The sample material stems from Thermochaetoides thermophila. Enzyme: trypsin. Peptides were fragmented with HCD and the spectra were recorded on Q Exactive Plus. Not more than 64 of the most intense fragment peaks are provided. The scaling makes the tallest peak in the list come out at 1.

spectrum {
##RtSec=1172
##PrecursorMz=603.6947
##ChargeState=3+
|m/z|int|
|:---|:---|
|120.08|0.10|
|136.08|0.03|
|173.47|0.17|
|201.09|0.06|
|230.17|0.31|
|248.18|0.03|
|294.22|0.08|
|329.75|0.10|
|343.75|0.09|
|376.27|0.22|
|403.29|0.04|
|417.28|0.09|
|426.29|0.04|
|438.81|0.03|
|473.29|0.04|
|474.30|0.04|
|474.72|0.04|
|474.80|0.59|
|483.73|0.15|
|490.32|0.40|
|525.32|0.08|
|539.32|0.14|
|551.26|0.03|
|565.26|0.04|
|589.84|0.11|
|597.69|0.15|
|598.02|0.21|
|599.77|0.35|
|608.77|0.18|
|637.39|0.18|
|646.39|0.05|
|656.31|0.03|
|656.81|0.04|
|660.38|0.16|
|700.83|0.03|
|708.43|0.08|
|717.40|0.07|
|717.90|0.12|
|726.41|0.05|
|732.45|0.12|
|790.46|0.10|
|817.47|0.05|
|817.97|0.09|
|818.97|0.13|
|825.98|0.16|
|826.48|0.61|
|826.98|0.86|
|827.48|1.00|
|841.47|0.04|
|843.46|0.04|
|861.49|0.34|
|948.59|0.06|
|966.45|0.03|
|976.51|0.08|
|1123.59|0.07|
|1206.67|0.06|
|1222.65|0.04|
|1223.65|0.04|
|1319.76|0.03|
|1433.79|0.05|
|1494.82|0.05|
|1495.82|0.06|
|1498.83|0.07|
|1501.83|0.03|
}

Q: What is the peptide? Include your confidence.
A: [TMT6plex]-K[TMT6plex]VFDEELNK[TMT6plex] [99%]

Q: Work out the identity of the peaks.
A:
120.08 → immonium F
230.17 → tag ion
294.22 → b1²⁺
343.75 → b2²⁺
376.27 → y1
417.28 → b3²⁺
473.29 → y2-NH3
474.80 → b4²⁺
490.32 → y2
539.32 → b5²⁺
597.69 → p-H2O³⁺
598.02 → p-NH3³⁺
660.38 → b7²⁺
717.40 → b8²⁺
732.45 → y4
861.49 → y5
948.59 → b4
976.51 → y6
1123.59 → y7
1206.67 → b6
1222.65 → y8
1223.65 → y8 iso1
1319.76 → b7
1433.79 → b8